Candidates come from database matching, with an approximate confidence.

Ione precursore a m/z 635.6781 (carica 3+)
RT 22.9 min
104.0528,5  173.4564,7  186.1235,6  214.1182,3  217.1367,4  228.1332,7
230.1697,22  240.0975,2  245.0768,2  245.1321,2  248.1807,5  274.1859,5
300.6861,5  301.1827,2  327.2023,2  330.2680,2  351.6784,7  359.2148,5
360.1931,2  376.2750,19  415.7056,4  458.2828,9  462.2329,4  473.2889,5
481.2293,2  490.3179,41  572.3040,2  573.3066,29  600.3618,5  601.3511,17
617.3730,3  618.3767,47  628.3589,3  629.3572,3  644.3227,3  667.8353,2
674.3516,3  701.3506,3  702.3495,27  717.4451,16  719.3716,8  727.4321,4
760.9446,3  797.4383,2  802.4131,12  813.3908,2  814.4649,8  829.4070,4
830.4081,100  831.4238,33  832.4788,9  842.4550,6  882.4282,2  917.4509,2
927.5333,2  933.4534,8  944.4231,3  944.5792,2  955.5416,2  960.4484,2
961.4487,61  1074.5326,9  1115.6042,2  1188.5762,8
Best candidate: [TMT6plex]-EVDEQMLNVQNK[TMT6plex]
How sure: 0.60
Lower-ranked matches: [TMT6plex]-EVDEQMINVQNK[TMT6plex] (0.35)
These differ only by I and L, which have the same mass.
Peak annotations for the first candidate:
104.0528: immonium M
186.1235: int NV-CO
214.1182: int NV
217.1367: int ML-CO
228.1332: int LN
230.1697: cleaved tag
245.0768: int DE
245.1321: int ML
327.2023: int LNV
359.2148: b1
376.2750: y1
458.2828: b2
473.2889: y2-NH3
490.3179: y2
573.3066: b3
600.3618: y3-H2O
601.3511: y3-NH3
618.3767: y3
674.3516: a4
702.3495: b4
717.4451: y4
802.4131: a5
814.4649: y5-NH3
830.4081: b5
933.4534: a6
944.4231: b6-NH3
944.5792: y6
961.4487: b6
1074.5326: b7
1188.5762: b8

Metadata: Taxonomy: Arabidopsis thaliana. The enzyme used for digestion was trypsin. The spectra come from Q Exactive, and fragmentation was by HCD.